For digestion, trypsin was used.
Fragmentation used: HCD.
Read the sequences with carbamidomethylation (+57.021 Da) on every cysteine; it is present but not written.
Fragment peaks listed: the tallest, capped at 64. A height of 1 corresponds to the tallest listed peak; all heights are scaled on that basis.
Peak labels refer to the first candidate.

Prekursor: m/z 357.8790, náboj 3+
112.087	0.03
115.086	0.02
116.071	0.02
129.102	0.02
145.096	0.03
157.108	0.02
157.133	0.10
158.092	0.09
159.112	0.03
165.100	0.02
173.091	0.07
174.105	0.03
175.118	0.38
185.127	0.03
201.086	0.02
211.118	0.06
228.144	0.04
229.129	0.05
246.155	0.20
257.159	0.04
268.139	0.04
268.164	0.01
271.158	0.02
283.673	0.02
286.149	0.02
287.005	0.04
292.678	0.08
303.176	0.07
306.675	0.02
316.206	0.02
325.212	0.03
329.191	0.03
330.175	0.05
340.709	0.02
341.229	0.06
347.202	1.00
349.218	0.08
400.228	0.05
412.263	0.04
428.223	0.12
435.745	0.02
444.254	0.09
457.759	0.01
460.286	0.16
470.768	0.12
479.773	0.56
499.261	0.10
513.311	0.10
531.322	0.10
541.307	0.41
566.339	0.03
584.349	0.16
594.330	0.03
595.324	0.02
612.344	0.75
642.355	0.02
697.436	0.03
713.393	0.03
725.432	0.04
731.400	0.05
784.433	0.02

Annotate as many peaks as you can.
mz,ion
175.118,y1
246.155,y2
347.202,y3
174.105,y3^2+
460.286,y4
531.322,y5
731.400,y7
444.254,y8^2+
479.773,y9^2+
185.127,b2
341.229,b3
412.263,b4
541.307,b5
271.158,b5^2+
612.344,b6
306.675,b6^2+
725.432,b7
157.108,y1-H2O
158.092,y1-NH3
228.144,y2-H2O
229.129,y2-NH3
329.191,y3-H2O
330.175,y3-NH3
165.100,y3-H2O^2+
513.311,y5-H2O
257.159,y5-H2O^2+
642.355,y6-H2O
713.393,y7-H2O
435.745,y8-NH3^2+
470.768,y9-H2O^2+
594.330,b6-H2O
157.133,a2
584.349,a6
697.436,a7
145.096,internal TA-CO
173.091,internal TA
201.086,internal AE
428.223,internal ARAE
112.087,imm R-NH3

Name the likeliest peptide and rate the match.
LARAEAITAR
Chance of being right: 0.99

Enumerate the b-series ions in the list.
b2, b3, b4, b5, b6 and b7.

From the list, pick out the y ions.
y1, y2, y3, y4, y5, y7, y8 and y9.

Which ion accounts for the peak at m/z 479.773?
The m/z 479.773 peak is y9^2+, meaning the last 9 residues (ARAEAITAR), charge 2+.

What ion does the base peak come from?
The peak at m/z 347.202 is the ion y3, which here means the last 3 residues (TAR), charge 1+.